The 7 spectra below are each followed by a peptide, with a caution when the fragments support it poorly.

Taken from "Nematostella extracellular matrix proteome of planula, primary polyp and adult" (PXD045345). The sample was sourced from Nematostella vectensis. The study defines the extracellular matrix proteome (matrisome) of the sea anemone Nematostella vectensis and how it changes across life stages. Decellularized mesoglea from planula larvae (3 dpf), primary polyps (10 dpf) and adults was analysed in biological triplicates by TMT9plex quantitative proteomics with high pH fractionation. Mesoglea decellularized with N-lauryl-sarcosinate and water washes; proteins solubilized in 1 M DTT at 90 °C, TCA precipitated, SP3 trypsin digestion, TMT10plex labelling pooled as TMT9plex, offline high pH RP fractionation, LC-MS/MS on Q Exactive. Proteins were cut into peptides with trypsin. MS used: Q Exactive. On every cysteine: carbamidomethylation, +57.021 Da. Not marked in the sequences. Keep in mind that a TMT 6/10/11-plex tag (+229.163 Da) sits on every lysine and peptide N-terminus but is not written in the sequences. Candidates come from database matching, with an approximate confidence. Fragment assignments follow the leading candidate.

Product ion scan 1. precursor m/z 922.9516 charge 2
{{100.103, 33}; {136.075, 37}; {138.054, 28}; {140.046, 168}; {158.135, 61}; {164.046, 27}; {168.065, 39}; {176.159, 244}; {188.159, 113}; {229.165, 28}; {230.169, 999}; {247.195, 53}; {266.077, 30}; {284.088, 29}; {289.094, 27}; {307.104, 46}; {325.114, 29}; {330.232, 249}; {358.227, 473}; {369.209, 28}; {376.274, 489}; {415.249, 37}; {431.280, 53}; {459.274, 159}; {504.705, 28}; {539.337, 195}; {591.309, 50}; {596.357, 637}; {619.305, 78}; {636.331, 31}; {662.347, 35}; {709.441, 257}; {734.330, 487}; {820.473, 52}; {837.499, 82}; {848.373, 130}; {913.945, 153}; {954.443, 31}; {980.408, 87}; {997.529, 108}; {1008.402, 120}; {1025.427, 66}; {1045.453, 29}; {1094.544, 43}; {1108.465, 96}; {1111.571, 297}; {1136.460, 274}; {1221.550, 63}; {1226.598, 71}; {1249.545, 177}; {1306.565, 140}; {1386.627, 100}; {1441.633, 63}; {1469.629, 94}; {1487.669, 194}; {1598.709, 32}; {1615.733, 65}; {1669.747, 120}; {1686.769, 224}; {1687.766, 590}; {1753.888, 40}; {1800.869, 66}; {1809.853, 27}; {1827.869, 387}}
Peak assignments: tag ion at 230.169 | y(3) at 596.357 | y(1) at 376.274 | b(4) at 734.330 | b(1) at 358.227 | y(7) at 1111.571 | b(7) at 1136.460 | y(4) at 709.441 | a(1) at 330.232 | y(2) at 539.337 | y(10) at 1487.669 | b(8) at 1249.545 | b(2) at 459.274 | prec-H2O++ at 913.945 | b(9) at 1306.565 | b(5) at 848.373 | b(6) at 1008.402 | y(6) at 997.529 | y(9) at 1386.627 | a(7) at 1108.465 | b(10) at 1469.629 | a(6) at 980.408 | y(5) at 837.499 | b(3) at 619.305 | y(8) at 1226.598 | a(10) at 1441.633 | a(8) at 1221.550 | a(2) at 431.280 | y(5)-NH3 at 820.473 | a(3) at 591.309 | y(7)-NH3 at 1094.544 | Imm-Y at 136.075 | internal-CQ at 289.094
Best candidate: QTCDNCQLGYK - 99%

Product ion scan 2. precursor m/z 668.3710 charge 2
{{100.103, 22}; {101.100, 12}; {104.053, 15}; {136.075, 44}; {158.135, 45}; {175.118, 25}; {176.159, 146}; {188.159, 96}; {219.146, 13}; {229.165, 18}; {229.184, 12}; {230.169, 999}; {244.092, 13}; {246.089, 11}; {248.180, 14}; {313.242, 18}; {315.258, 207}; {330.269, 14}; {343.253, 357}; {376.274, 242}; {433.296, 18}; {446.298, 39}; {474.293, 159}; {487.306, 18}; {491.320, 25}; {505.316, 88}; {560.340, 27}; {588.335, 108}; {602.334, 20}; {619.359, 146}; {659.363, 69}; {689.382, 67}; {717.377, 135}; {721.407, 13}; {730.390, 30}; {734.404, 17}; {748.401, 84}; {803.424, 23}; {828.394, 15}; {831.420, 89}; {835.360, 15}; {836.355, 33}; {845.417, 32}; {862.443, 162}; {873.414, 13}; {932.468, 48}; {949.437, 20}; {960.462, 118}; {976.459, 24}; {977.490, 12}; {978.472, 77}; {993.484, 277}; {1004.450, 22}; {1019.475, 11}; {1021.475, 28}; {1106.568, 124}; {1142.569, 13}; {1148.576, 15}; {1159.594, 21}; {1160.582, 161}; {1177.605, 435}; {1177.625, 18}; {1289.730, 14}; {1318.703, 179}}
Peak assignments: tag ion at 230.169 | b(1) at 343.253 | y(6) at 993.484 | y(1) at 376.274 | a(1) at 315.258 | y(5) at 862.443 | b(2) at 474.293 | y(3) at 619.359 | b(4) at 717.377 | b(6) at 960.462 | b(3) at 588.335 | b(5) at 831.420 | y(2) at 505.316 | y(4) at 748.401 | prec-H2O++ at 659.363 | a(4) at 689.382 | a(6) at 932.468 | a(2) at 446.298 | y(5)-NH3 at 845.417 | y(4)-H2O at 730.390 | a(3) at 560.340 | y(6)-NH3 at 976.459 | a(5) at 803.424 | y(3)-NH3 at 602.334 | y(2)-H2O at 487.306 | Imm-M at 104.053 | internal-NE at 244.092 | internal-MN at 246.089
Best candidate: LMNENEK - 99%

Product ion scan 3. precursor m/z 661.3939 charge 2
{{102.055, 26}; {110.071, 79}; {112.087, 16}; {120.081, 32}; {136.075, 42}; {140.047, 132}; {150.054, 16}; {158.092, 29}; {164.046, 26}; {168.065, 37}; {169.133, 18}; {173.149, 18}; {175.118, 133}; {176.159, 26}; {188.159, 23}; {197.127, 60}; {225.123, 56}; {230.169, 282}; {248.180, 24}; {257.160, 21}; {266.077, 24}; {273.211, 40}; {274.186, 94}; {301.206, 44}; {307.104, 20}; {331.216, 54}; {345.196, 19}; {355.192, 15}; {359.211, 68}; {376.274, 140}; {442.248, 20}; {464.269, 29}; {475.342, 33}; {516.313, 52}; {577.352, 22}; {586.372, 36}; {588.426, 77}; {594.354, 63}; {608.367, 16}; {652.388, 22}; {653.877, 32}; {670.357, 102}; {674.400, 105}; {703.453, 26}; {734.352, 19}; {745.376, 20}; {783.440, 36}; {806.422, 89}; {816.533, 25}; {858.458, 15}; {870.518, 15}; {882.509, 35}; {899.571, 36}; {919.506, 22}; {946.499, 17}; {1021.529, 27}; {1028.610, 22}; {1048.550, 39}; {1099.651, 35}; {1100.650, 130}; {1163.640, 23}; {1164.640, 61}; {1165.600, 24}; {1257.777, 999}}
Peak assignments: tag ion at 230.169 | y(1) at 376.274 | b(4)-CH4SO at 670.357 | y(3) at 588.426 | b(1) at 359.211 | a(1) at 331.216 | b(5)-CH4SO at 783.440 | y(6)-CH4SO at 899.571 | b(6)-CH4SO at 882.509 | y(2) at 475.342 | y(4) at 703.453 | Imm-E at 102.055 | y(5) at 816.533 | prec-H2O++ at 652.388 | b(2)-CH4SO at 442.248 | b(4) at 734.352 | b(6) at 946.499
Best candidate: EM[Oxidation]LDLVK - 45%; EM[Oxidation]LDIVK - 45%
These differ only by I and L, which have the same mass.

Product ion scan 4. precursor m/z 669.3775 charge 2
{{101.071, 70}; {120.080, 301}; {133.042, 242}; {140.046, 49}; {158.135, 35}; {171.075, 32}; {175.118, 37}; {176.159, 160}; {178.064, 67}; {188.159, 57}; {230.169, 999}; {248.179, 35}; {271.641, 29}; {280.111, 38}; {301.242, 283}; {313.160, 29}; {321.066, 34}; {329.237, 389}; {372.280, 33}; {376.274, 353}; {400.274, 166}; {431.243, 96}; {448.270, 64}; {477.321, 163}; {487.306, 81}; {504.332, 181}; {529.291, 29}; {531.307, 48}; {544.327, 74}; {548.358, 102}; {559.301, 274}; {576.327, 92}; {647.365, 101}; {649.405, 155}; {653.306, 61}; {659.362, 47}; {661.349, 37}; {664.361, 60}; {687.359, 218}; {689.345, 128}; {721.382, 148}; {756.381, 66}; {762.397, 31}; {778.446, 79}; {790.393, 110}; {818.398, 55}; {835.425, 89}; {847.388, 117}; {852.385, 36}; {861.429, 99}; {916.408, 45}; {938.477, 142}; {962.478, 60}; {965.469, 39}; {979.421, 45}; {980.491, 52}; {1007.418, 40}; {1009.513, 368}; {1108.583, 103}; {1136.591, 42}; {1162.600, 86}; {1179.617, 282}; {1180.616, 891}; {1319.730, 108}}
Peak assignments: tag ion at 230.169 | b(1) at 329.237 | y(7) at 1009.513 | y(1) at 376.274 | a(1) at 301.242 | Imm-C(cam) at 133.042 | b(2) at 400.274 | y(2) at 477.321 | y(4) at 649.405 | y(6) at 938.477 | b(4) at 689.345 | b(5) at 790.393 | y(3) at 548.358 | b(6) at 861.429 | y(5) at 778.446 | b(7) at 962.478 | a(4) at 661.349 | a(2) at 372.280 | a(5) at 762.397
Best candidate: VACETATK - 99%

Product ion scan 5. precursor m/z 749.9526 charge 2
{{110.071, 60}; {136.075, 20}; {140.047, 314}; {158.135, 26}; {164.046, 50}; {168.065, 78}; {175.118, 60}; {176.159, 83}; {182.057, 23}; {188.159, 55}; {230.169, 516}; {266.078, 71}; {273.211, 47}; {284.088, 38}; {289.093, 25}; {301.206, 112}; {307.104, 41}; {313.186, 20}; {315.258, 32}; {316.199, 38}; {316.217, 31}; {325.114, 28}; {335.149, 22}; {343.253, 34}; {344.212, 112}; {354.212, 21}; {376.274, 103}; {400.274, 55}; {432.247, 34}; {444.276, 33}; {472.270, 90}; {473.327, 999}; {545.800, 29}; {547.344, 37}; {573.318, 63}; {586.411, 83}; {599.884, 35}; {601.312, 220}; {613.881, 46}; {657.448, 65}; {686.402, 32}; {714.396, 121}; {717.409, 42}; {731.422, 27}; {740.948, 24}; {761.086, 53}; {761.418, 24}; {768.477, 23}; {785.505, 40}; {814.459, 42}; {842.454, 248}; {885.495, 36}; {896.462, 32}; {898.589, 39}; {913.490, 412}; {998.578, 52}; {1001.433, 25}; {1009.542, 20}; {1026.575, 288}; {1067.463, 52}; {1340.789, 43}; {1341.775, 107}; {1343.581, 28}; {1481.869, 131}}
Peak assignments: y(2) at 473.327 | tag ion at 230.169 | b(6) at 913.490 | b(7) at 1026.575 | b(5) at 842.454 | b(3) at 601.312 | b(4) at 714.396 | b(1) at 344.212 | y(1) at 376.274 | b(2) at 472.270 | y(3) at 586.411 | y(4) at 657.448 | a(3) at 573.318 | a(7) at 998.578 | a(5) at 814.459 | y(5) at 785.505 | y(6) at 898.589 | a(6) at 885.495 | a(2) at 444.276 | b(6)-NH3 at 896.462 | a(4) at 686.402 | a(1) at 316.217 | prec-H2O++ at 740.948 | y(5)-NH3 at 768.477 | b(7)-NH3 at 1009.542 | internal-LQA at 313.186
Best candidate: NQELQAIPK - 99%

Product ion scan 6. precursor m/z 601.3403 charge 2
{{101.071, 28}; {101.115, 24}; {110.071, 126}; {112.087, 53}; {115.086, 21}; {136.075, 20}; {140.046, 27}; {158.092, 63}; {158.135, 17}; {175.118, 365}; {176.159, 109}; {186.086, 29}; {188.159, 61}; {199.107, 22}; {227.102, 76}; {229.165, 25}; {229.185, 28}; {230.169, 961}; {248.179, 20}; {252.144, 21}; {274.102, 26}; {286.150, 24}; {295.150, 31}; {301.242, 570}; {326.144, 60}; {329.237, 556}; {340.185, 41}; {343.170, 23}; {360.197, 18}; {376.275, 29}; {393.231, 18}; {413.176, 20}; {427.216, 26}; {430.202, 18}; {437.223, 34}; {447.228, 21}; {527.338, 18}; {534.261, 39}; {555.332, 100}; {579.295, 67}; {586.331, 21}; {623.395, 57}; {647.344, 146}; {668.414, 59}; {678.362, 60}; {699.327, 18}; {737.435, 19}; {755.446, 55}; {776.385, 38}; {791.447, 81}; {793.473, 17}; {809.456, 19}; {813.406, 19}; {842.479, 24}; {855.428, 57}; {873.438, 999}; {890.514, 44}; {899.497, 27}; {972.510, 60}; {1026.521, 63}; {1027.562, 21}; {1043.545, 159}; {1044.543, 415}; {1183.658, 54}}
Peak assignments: y(8) at 873.438 | tag ion at 230.169 | a(1) at 301.242 | b(1) at 329.237 | y(1) at 175.118 | y(6) at 647.344 | b(3) at 555.332 | internal-PE at 227.102 | y(1)-NH3 at 158.092 | b(4) at 668.414 | y(8)-H2O at 855.428 | b(5) at 755.446 | Imm-R-NH3 at 112.087 | internal-PEL at 340.185 | y(5) at 534.261 | y(7) at 776.385 | y(8)++ at 437.223 | internal-GQ at 186.086 | Imm-Q at 101.071 | b(7) at 899.497 | internal-PELS at 427.216 | y(2)-NH3 at 286.150 | b(6) at 842.479 | y(3)-NH3 at 343.170 | internal-PE-CO at 199.107 | b(8) at 1027.562 | y(4) at 447.228 | b(5)-H2O at 737.435 | a(3) at 527.338 | y(4)-NH3 at 430.202 | y(3) at 360.197
Best candidate: VPELSSGQR - 99%

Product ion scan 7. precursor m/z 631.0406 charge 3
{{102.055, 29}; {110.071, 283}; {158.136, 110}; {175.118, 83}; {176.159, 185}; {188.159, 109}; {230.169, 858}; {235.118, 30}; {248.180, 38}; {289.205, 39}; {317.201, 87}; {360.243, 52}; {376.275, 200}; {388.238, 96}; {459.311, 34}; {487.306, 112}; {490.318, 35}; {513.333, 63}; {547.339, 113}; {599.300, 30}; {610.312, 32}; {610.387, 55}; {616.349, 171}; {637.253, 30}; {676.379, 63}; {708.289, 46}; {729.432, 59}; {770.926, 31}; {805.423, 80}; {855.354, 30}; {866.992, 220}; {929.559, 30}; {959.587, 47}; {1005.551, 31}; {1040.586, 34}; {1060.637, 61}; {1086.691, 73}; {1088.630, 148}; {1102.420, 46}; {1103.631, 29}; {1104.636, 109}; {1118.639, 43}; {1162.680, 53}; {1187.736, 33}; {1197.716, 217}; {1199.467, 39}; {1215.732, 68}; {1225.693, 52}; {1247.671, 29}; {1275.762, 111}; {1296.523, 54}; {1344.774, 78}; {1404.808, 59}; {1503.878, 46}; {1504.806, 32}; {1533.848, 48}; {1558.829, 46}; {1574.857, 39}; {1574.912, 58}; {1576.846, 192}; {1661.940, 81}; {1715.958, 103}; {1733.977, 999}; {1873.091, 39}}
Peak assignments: tag ion at 230.169 | b(7)-H2O at 1197.716 | y(1) at 376.275 | b(4) at 616.349 | y(3) at 547.339 | b(3) at 487.306 | y(7) at 1275.762 | b(2) at 388.238 | b(1) at 317.201 | y(5) at 805.423 | b(8) at 1344.774 | b(6) at 1086.691 | b(7) at 1215.732 | y(4) at 676.379 | b(5) at 729.432 | y(8) at 1404.808 | y(10) at 1574.912 | y(6) at 1162.680 | a(2) at 360.243 | y(9) at 1503.878 | a(1) at 289.205 | y(2) at 490.318 | a(3) at 459.311 | a(7) at 1187.736 | Imm-E at 102.055
Best candidate: SAVEIKEEGNK - 99%